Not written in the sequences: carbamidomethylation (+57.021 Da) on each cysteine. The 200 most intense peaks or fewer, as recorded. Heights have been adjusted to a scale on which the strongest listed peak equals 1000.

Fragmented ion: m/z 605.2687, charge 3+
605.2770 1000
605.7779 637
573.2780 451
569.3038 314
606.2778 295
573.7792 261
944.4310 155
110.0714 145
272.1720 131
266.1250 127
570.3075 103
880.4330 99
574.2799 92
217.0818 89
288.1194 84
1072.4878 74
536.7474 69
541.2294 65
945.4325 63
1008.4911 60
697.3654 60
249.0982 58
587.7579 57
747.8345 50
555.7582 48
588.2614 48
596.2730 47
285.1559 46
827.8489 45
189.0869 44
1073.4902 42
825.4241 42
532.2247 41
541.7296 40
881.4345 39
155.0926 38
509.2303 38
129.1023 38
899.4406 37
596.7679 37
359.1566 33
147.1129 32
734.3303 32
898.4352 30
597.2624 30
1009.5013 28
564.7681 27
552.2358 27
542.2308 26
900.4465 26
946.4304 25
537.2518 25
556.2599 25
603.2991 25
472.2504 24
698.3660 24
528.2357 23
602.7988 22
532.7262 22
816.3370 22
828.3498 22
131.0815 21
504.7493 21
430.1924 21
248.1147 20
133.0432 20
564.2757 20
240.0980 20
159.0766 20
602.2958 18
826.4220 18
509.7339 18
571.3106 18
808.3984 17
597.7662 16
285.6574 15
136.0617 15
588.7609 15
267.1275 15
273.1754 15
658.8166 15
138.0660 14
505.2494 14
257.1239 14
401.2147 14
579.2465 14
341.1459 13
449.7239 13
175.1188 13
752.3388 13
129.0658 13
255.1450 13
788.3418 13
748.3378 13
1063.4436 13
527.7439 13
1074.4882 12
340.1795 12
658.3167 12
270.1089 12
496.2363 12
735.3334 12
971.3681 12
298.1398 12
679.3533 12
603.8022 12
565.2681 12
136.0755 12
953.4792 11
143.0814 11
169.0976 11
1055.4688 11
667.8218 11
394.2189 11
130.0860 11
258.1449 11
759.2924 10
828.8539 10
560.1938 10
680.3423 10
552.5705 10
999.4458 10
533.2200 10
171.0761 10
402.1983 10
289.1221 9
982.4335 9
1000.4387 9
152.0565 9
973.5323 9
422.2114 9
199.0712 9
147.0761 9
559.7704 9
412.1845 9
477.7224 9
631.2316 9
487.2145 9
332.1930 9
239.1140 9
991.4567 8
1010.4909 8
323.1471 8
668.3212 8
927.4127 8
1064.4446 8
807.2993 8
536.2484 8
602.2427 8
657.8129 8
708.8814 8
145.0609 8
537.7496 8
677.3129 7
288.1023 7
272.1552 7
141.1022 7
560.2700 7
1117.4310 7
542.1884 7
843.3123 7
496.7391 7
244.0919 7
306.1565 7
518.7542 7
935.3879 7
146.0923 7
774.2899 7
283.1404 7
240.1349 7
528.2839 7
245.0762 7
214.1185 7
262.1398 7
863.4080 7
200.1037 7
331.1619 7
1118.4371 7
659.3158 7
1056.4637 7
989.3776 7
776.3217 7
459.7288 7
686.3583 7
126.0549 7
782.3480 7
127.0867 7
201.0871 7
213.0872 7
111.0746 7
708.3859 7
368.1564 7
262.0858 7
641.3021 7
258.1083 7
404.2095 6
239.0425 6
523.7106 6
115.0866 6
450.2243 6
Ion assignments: 175.1188 y1, 189.0869 a2, 199.0712 b2-H2O, 200.1037 internal AAG, 214.1185 internal AAA, 217.0818 b2, 244.0919 internal AGD, 255.1450 y2-NH3, 270.1089 b3-H2O, 272.1720 y2, 273.1754 y2 iso1, 285.1559 y5^2+, 285.6574 y5^2+ iso1, 288.1194 b3, 289.1221 b3 iso1, 298.1398 internal PAE, 331.1619 a4, 340.1795 y6-H2O^2+, 341.1459 b4-H2O, 359.1566 b4, 401.2147 y3, 402.1983 a5, 404.2095 y7-H2O^2+, 412.1845 b5-H2O, 430.1924 b5, 472.2504 y4, 487.2145 b6, 569.3038 y5, 570.3075 y5 iso1, 571.3106 y5 iso2, 602.2427 b7, 679.3533 y6-H2O, 680.3423 y6-NH3, 697.3654 y6, 698.3660 y6 iso1, 774.2899 b9, 808.3984 y7-NH3, 825.4241 y7, 826.4220 y7 iso1, 843.3123 b10-H2O, 953.4792 y8, 971.3681 b11-H2O, 989.3776 b11, 1117.4310 b12, 1118.4371 b12 iso1
Candidate peptides:
1) SEAAAGDDGSQQQPAEPR | 99%
Modified residues: none | Chemical formula: C71H112N24O32 | Share of listed intensity explained: 19% | Backbone bonds with an ion: 15 of 17 | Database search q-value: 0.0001 | From protein: Myelin expression factor 2 (Myef2, Q8C854) | Residues: 7-24 | Organism: Mus musculus | Neutral mass: 1812.784 Da

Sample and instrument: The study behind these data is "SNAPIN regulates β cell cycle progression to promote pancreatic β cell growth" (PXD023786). Sample origin: Mus musculus. Recorded for this sample: strain: Min6; material: pancreatic beta cell line cells; treatment: anti-Flag pull-down; extract: Flag immunoprecipitation eluate. Protein digestion was performed with trypsin. Which instrument and fragmentation? Orbitrap Fusion Lumos and HCD.